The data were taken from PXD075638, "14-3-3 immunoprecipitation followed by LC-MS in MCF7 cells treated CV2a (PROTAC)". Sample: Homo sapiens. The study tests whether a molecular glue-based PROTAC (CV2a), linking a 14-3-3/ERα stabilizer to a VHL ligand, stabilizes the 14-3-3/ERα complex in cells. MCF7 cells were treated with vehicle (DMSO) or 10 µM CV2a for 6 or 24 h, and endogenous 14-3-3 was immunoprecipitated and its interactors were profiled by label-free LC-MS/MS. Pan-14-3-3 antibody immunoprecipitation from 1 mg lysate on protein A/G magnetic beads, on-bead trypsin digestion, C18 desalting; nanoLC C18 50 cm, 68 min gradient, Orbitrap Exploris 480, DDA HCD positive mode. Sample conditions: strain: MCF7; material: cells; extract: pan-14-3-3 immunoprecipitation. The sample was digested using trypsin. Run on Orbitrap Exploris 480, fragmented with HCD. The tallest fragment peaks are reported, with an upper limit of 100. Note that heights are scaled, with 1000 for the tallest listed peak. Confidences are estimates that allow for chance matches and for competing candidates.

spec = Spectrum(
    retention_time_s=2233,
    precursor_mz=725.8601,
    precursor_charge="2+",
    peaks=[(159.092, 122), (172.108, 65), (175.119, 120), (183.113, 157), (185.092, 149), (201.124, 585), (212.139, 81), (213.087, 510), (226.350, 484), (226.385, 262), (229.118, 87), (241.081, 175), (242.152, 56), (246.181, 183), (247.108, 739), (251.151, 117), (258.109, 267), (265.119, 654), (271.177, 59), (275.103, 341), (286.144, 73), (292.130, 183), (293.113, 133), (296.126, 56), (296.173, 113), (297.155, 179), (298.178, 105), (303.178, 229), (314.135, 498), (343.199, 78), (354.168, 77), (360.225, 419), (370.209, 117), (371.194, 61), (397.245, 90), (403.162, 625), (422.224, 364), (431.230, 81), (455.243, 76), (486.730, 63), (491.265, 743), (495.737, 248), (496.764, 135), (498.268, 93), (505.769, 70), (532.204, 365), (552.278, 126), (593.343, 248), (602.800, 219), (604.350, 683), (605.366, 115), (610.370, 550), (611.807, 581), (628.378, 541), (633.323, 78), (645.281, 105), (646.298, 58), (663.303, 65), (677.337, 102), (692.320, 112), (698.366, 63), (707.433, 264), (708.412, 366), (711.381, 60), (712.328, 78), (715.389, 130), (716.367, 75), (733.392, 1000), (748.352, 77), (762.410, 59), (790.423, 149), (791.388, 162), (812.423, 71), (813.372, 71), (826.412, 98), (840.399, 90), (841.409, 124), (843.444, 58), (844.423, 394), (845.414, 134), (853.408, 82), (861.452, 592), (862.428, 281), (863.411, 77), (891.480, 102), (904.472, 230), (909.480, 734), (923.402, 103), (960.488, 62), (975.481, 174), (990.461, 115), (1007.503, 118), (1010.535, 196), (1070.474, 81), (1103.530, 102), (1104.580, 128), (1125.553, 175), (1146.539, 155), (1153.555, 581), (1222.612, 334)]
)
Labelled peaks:
mz,ion
370.209,y3 +HLT
498.268,y4 +Q
711.381,y6 +NV
812.423,y7 +T
909.480,y8 +P
455.243,y8^2+
1010.535,y9 +T
505.769,y9^2+
1125.553,y10 +D
1222.612,y11 +P
611.807,y11^2+
229.118,b2 +EV
496.764,y9-H2O^2+
602.800,y11-H2O^2+
201.124,a2
298.178,a3
Ranked matches: {"EVPDTPTNVQHLT": "99%"}
Calculated mass: 1449.7100 Da
Peptide ends: one end was not made by the enzyme